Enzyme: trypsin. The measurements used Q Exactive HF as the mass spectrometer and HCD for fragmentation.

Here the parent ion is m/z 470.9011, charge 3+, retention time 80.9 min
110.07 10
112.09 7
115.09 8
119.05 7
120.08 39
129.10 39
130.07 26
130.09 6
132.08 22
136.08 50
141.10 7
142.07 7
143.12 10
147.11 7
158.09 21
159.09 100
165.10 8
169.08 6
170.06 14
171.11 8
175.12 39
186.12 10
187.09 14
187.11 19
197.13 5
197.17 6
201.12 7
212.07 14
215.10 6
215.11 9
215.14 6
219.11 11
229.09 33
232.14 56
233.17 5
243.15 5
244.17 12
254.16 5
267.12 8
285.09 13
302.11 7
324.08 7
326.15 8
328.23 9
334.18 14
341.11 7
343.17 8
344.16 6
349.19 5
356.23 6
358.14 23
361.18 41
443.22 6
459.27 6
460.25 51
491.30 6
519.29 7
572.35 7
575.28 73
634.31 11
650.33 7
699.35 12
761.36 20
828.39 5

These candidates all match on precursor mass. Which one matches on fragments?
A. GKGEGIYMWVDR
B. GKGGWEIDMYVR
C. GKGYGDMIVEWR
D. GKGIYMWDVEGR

GKGIYMWDVEGR, labeled D.

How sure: almost certain, 99%
Annotation:
| m/z | ion |
|---|---|
| 175.12 | y1 |
| 232.14 | y2 |
| 361.18 | y3 |
| 460.25 | y4 |
| 575.28 | y5 |
| 761.36 | y6 |
| 186.12 | b2 |
| 243.15 | b3 |
| 356.23 | b4 |
| 519.29 | b5 |
| 650.33 | b6 |
| 158.09 | y1-17 |
| 215.11 | y2-17 |
| 343.17 | y3-18 |
| 344.16 | y3-17 |
| 328.23 | a4 |
| 491.30 | a5 |
| 143.12 | int GI-28 |
| 171.11 | int GI |
| 187.11 | int DV-28 |
| 215.10 | int DV |
| 302.11 | int WD |
| 334.18 | int GIY |
| 112.09 | immonium R-17 |
| 136.08 | immonium Y |
| 159.09 | immonium W |